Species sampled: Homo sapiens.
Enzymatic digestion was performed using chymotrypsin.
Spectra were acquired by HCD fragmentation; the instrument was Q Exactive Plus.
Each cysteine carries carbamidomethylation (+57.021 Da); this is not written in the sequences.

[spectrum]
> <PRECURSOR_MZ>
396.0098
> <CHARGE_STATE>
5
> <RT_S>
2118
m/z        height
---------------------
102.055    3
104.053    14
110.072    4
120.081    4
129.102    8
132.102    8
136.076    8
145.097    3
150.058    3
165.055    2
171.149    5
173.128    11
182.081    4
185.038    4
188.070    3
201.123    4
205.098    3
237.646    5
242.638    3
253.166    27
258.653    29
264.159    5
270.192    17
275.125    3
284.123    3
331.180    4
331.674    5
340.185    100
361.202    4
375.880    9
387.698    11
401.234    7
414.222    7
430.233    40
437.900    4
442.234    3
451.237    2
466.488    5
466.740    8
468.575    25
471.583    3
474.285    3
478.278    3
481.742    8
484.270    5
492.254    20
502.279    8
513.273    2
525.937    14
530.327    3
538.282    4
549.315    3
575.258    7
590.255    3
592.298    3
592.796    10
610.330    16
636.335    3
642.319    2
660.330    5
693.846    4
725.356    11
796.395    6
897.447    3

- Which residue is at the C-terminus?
  Tyrosine, i.e. Y.

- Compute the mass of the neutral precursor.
  Neutral mass: 1975.013 Da; formula: (m/z − 1.00728) × 5.

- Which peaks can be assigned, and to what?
  182.08: y1
340.19: y5(2+)
481.74: y8(2+)
538.28: y9(2+)
430.23: y11(3+)
468.58: y12(3+)
492.25: y13(3+)
525.94: y14(3+)
270.19: b2
401.23: b3
502.28: b4
451.24: b8(2+)
331.67: y5-17(2+)
636.34: y11-17(2+)
693.85: y12-17(2+)
253.17: b2-17
484.27: b4-18
242.64: b4-18(2+)
442.23: b8-18(2+)
474.29: a4
284.12: internal-PAD
104.05: immonium M
136.08: immonium Y

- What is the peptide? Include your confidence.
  {"IRMTADGRLPADQRRGY": "99%"}

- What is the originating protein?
  Mitochondrial 2-oxoglutarate/malate carrier protein (SLC25A11, Q02978), residues 145 to 161.

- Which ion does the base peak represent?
  Ion: y5(2+). m/z: 340.185. Corresponds to the last 5 residues (QRRGY), charge 2+.